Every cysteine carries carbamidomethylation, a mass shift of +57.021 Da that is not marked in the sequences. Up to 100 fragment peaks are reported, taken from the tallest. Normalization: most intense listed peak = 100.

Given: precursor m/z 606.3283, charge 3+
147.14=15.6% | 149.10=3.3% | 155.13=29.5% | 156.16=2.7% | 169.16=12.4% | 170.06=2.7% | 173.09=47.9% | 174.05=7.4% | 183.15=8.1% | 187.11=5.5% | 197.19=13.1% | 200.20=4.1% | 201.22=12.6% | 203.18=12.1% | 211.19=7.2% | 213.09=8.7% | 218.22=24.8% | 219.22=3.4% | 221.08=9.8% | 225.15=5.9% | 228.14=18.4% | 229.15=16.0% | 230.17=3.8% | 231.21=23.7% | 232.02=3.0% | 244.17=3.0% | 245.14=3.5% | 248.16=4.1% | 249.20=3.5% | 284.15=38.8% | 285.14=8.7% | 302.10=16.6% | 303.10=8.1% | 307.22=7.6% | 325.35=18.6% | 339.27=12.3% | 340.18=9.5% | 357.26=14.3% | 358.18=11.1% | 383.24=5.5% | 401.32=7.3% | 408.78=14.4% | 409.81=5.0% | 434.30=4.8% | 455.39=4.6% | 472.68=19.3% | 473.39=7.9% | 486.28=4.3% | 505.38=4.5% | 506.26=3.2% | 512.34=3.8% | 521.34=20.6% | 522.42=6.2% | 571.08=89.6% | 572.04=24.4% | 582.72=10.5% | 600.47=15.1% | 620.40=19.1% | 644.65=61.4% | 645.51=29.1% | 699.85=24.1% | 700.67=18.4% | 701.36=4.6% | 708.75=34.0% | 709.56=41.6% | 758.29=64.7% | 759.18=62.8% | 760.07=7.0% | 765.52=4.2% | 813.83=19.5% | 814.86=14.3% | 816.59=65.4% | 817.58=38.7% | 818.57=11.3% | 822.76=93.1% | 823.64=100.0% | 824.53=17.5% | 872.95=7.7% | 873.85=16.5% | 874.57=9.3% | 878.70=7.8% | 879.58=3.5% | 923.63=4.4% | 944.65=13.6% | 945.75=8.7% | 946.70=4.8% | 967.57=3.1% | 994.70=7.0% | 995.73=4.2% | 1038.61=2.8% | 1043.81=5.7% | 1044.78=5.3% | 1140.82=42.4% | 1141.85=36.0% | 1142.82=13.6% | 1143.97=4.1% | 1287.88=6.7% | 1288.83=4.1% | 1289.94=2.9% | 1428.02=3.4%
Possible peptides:
1. ATEVQ(+0.98)FPVKPVVSSEAK, 90%
PTMs: deamidation on Q5; Precursor mass error: +0.7 ppm; Backbone bonds with an ion: 14 of 16; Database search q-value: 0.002; Taxon: Homo sapiens; Neutral mass: 1815.963 Da
Annotation:
  147.14 y1
  155.13 b2-H2O
  173.09 b2
  200.20 y2-H2O
  201.22 y2-NH3 or b4++
  218.22 y2
  284.15 b3-H2O
  302.10 b3
  339.27 b6++
  383.24 b4-H2O
  401.32 b4
  408.78 y8++
  434.30 y4
  512.34 b5-H2O
  521.34 y5
  571.08 y11++
  582.72 y16+++
  600.47 precursor-H2O+++
  620.40 y6
  644.65 y12++
  701.36 y7-H2O
  708.75 y13++
  758.29 y14++
  816.59 y8
  817.58 y8 isotope
  822.76 y15++
  873.85 y16++
  944.65 y9
  945.75 y9 isotope
  1043.81 y10
  1140.82 y11
  1141.85 y11 isotope
  1287.88 y12
  1288.83 y12 isotope

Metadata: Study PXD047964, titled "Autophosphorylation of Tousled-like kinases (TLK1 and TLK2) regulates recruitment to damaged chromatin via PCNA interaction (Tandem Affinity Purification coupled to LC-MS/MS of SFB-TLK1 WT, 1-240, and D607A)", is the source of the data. Sample: Homo sapiens. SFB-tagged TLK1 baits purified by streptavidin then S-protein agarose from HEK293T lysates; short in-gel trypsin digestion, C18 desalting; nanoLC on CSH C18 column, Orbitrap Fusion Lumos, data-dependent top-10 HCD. Conditions of this sample: strain: HEK293T; material: cells; treatment: tandem affinity purification with SFB-TLK1 bait; extract: streptavidin and S-protein affinity purified complexes. Proteins were digested with trypsin. Spectra were acquired on Orbitrap Fusion Lumos. The fragment scans are low resolution (about ±0.5 m/z).